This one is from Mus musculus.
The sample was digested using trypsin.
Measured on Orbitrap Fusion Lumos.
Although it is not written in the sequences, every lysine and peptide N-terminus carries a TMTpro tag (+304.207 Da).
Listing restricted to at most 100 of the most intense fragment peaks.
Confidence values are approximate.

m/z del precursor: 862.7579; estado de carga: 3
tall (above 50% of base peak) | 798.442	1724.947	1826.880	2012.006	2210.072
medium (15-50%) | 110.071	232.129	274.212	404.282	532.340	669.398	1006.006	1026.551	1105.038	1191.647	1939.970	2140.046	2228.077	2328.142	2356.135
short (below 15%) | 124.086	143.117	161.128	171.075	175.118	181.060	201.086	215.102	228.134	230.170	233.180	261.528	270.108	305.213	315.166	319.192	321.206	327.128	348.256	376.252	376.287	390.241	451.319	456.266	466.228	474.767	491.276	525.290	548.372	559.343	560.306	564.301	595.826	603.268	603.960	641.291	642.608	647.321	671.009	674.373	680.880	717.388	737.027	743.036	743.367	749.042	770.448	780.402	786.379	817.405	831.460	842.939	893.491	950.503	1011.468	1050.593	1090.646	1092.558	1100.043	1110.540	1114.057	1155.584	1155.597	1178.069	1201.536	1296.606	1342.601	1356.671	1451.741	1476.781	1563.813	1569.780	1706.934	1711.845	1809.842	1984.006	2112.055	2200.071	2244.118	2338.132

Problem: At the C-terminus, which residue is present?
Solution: N (asparagine).

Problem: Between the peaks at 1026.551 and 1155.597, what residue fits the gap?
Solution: The residue mass of glutamate (E) is 129.043, which matches the gap of 129.046.

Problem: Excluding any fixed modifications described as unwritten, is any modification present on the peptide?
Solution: No, none to report.

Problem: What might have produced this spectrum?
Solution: VQHELDEAEERADIAESQVN
P(correct): 99%

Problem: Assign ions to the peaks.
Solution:
- 110.071: imm(H)
- 201.086: int. EA
- 215.102: y2-NH3
- 228.134: int. QV
- 232.129: y2
- 305.213: tag ion
- 315.166: int. SQV
- 376.287: a1
- 404.282: b1
- 456.266: b5^2
- 532.340: b2
- 669.398: b3
- 770.448: a4
- 798.442: b4
- 1006.006: b15^2
- 1026.551: b6
- 1105.038: b17-H2O^2
- 1155.597: b7
- 1178.069: b18^2
- 1711.845: b12
- 1809.842: b13-NH3
- 1826.880: b13
- 1939.970: b14
- 2112.055: a16
- 2140.046: b16